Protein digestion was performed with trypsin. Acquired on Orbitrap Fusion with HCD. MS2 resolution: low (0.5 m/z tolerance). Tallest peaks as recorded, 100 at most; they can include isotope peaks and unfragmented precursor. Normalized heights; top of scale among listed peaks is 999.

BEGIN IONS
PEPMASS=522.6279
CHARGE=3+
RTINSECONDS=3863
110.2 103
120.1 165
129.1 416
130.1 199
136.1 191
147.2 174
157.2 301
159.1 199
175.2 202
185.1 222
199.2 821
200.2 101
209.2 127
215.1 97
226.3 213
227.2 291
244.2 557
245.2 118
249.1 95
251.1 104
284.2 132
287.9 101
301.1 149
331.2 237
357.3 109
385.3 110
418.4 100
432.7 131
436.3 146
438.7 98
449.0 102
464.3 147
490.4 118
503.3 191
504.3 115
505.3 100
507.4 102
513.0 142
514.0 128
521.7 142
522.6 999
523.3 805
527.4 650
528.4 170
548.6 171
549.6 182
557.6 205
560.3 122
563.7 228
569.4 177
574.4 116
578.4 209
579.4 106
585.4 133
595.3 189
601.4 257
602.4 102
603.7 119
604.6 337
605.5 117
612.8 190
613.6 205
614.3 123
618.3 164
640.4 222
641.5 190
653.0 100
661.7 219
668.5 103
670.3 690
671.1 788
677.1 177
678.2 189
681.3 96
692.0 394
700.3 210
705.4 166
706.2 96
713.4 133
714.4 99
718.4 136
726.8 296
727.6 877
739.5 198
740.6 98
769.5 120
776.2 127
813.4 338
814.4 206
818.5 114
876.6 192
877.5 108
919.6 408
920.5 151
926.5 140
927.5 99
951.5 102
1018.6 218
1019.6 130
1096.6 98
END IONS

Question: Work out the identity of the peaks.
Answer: 147.2 -> y(1) +K | 244.2 -> y(2) +P | 331.2 -> y(3) +S | 527.4 -> y(5) +PV | 640.4 -> y(6) +I | 739.5 -> y(7) +V | 876.6 -> y(8) +H | 1096.6 -> y(10) +GY | 670.3 -> y(12)^2 +DQ | 726.8 -> y(13)^2 +L | 227.2 -> b(2) +LL | 926.5 -> b(8) | 618.3 -> b(11)^2 +IPV | 129.1 -> y(1)-H2O | 226.3 -> y(2)-H2O | 199.2 -> a(2) | 110.2 -> H immonium | 136.1 -> Y immonium | 528.4 -> y(5) 13C | 740.6 -> y(7) 13C | 877.5 -> y(8) 13C | 927.5 -> b(8) 13C

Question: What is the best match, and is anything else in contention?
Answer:
* LLDQGYHVIPVSPK - 0.99

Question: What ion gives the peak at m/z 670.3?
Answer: That's y(12)^2 at m/z 670.3, in other words the last 12 residues (DQGYHVIPVSPK), charge 2+.